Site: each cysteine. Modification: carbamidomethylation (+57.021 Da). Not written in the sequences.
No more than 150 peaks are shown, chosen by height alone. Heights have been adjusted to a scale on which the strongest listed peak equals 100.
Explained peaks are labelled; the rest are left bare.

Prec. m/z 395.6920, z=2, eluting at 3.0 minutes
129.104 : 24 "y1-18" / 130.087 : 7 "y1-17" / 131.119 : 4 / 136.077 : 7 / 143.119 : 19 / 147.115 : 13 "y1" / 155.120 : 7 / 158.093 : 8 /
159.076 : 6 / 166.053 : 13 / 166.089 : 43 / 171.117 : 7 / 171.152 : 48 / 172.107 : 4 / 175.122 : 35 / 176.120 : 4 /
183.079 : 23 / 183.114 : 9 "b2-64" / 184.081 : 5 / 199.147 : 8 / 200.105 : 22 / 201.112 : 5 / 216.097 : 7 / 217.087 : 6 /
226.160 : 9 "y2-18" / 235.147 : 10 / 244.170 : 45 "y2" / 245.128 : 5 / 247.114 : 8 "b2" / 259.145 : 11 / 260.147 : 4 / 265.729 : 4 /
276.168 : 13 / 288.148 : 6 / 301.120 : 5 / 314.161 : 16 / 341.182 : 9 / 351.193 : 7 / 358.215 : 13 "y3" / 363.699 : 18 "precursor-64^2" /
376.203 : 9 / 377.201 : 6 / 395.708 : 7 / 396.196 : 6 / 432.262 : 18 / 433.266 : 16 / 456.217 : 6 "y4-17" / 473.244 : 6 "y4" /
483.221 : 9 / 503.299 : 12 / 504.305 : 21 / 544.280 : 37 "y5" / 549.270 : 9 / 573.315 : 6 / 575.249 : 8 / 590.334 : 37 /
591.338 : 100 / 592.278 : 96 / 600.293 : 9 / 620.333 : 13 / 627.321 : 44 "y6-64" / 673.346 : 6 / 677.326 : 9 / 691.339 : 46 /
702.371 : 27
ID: VM(+15.99)ADNPK
Conf.: 90%
Lower-ranked matches: n/a
Formula: C32H55N9O12S
Monoisotopic mass: 789.3691 Da
Matched intensity: 22%
Bond coverage: 5 of 6
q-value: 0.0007
Source protein: Enoyl-CoA delta isomerase 1, mitochondrial (Eci1, P42125)
Residues: 152-158
Precursor neutral mass: 789.369 Da
Residues whose order the peaks leave open: V1-M2

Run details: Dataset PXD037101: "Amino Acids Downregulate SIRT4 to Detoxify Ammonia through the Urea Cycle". Organism: Mus musculus. Sample conditions: material: liver; extract: carbamyl-lysine peptide immunoenrichment. Digestion protease: trypsin. For these measurements the instrument was Orbitrap Fusion Lumos and fragmentation was done by HCD.